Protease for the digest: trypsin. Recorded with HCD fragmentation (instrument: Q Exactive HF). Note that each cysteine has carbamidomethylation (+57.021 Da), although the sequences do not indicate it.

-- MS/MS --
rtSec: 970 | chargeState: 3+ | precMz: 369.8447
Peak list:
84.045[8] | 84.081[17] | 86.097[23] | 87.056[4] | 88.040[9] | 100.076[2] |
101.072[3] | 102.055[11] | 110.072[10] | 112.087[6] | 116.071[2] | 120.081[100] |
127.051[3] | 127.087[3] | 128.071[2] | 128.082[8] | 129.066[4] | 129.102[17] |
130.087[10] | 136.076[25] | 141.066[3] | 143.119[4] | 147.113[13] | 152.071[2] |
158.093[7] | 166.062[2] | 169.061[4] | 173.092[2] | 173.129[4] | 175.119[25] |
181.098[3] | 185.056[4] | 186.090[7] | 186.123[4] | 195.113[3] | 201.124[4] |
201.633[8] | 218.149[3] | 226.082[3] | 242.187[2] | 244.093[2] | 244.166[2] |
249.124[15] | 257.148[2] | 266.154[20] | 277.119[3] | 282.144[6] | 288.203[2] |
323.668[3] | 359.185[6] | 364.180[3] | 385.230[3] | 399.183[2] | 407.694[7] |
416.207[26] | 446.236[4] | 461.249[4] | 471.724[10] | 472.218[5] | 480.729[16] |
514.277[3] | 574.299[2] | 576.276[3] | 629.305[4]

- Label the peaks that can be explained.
  y1	175.12
y3++	201.63
y4++	266.15
y5++	323.67
y6++	359.19
y7++	416.21
y8++	480.73
b2	277.12
y1-NH3	158.09
y3-NH3	385.23
y4-NH3	514.28
y4-H2O++	257.15
y5-NH3	629.31
y7-NH3++	407.69
y8-H2O++	471.72
y8-NH3++	472.22
a2	249.12
internal-EN-H2O	226.08
internal-EN	244.09
imm(E-H2O)	84.05
imm(N)	87.06
imm(D)	88.04
imm(E)	102.06
imm(R-NH3)	112.09
imm(F)	120.08

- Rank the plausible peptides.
  FENADEARR (99%)

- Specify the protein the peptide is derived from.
  Rootletin-like coiled-coil domain-containing protein (lfi-1, A0A5E4LWV7, Caenorhabditis elegans), residues 642 to 650.